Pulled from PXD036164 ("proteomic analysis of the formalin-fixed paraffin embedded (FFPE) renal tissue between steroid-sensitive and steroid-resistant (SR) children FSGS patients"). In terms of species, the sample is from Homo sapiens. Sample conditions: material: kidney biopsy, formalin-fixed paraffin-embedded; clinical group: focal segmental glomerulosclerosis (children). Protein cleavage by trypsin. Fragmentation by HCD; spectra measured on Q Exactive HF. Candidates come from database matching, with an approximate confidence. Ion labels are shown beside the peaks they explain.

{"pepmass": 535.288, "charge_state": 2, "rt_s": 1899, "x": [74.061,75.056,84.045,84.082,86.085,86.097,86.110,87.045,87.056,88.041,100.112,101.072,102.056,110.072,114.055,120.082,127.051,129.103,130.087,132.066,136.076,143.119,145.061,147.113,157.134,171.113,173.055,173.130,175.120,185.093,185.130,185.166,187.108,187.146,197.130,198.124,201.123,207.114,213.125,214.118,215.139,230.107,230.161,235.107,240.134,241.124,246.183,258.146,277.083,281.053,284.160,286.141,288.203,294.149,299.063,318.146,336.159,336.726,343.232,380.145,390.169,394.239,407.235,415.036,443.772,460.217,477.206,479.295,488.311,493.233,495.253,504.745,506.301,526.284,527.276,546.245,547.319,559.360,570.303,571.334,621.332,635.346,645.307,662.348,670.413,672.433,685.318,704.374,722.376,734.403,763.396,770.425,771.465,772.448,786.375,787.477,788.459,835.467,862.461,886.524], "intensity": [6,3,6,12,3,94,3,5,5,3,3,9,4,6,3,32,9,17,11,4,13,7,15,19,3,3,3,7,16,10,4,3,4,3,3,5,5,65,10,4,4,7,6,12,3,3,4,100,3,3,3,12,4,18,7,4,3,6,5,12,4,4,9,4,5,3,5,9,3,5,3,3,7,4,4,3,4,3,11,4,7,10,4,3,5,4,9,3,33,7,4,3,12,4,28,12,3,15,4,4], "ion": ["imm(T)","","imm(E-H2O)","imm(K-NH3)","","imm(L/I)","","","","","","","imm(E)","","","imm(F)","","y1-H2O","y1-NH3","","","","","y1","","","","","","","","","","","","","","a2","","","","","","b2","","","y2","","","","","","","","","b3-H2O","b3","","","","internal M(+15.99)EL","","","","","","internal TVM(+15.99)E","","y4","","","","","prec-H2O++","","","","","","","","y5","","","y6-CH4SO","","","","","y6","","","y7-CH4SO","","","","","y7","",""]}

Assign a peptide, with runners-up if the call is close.
SFTVM(+15.99)ELVK
Estimated probability: 99%

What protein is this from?
Endoribonuclease LACTB2 (LACTB2, Q53H82), residues 235 to 243.

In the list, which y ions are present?
y1, y2, y4, y5, y6 and y7.

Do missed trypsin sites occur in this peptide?
None present.